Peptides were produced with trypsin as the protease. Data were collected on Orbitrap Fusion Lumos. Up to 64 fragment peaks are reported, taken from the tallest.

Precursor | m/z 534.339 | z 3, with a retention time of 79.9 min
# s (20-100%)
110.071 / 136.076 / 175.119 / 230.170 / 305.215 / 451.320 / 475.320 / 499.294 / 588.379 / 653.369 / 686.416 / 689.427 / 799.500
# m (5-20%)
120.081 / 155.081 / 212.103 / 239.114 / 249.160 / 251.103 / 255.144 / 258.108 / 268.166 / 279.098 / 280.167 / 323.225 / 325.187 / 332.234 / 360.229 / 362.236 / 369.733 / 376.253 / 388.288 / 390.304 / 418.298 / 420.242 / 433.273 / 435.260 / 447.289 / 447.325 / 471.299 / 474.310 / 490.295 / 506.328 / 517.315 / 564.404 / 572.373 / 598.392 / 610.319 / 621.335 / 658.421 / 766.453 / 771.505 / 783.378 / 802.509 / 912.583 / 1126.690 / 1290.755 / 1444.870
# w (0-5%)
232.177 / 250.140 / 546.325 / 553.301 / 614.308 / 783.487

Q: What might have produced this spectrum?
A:
1) (+304.21)-GLPNLITHK(+304.21): very high

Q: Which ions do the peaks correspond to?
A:
110.071 → Imm-H
212.103 → int(PN)
239.114 → int(TH)
305.215 → intact tag
325.187 → int(LPN)
362.236 → b1
447.325 → a2
451.320 → y1
475.320 → b2
572.373 → b3
588.379 → y2
658.421 → a4
686.416 → b4
689.427 → y3
771.505 → a5
799.500 → b5
802.509 → y4
912.583 → b6
1126.690 → y7

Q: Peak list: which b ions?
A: b1, b2, b3, b4, b5 and b6.

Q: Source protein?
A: Zinc finger protein 800 (Znf800, Q0VEE6), residues 80 to 88.

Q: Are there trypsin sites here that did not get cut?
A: It has none.